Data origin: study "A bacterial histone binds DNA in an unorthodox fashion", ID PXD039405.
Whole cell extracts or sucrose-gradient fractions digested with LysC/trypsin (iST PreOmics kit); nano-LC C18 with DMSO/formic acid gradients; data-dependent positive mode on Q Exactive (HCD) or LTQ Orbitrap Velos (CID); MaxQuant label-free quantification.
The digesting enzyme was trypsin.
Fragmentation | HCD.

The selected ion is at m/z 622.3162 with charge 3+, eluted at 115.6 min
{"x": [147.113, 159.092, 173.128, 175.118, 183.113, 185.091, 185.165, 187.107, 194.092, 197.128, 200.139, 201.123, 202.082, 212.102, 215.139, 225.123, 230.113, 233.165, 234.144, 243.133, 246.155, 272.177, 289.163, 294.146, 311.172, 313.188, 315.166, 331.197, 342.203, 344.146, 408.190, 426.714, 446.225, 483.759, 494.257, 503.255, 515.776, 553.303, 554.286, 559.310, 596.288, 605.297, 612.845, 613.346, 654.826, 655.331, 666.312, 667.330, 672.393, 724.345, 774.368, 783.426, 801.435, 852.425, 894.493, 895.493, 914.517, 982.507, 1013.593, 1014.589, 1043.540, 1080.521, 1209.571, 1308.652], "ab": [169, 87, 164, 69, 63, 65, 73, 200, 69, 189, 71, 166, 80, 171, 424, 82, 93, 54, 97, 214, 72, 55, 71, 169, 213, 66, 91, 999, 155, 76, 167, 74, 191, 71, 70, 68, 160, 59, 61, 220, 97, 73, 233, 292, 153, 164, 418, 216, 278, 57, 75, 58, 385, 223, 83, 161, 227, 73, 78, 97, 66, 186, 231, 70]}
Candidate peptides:
- ELNSIVEDLK[+58.0055]YQEAR [0.75]
- another sequence or form [0.25]
Measured neutral mass: 1863.927 Da
Assigned peaks:
m/z 175.118: y1 +R
m/z 246.155: y2 +A
m/z 503.255: y4 +QE
m/z 666.312: y5 +Y
m/z 852.425: y6 +K[+58.0055]
m/z 426.714: y6++
m/z 1080.521: y8 +DL
m/z 1209.571: y9 +E
m/z 605.297: y9++
m/z 1308.652: y10 +V
m/z 654.826: y10++
m/z 243.133: b2 +EL
m/z 596.288: y9-H2O++
m/z 225.123: b2-H2O
m/z 215.139: a2
m/z 315.166: int(LNS)
m/z 342.203: int(IVE)
m/z 344.146: int(VED)
m/z 655.331: y10++ 13C